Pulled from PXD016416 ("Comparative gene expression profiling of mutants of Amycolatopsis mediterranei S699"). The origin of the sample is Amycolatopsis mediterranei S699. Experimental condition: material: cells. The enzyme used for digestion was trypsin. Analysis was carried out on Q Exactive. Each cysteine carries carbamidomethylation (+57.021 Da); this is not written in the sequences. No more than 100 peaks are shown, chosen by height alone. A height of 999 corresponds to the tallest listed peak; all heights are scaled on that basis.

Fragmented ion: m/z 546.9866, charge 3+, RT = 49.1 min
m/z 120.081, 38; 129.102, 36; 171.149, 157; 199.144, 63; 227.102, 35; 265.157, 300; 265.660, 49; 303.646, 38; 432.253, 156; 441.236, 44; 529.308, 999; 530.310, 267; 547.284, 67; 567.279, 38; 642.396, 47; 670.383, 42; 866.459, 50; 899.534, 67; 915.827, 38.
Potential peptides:
1. VVTPELTGSLLPGVTR | 0.90
Molecular formula: C73H127N19O23 | Error: +1.7 ppm | Bonds covered: 6 of 15 | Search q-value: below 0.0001 | Taxon: Amycolatopsis mediterranei | Measured neutral mass: 1637.938 Da | Order not fixed by the main ion series: P4-T7, G8-L10, G13-R16
Fragment matches:
529.308,y5
265.157,y5 2+
530.310,y5 isotope
171.149,a2
432.253,y4
899.534,y9
199.144,b2
866.459,b9-H2O
265.660,y5 2+ isotope
642.396,y6
441.236,internal-TPEL
670.383,y13 2+
227.102,internal-PE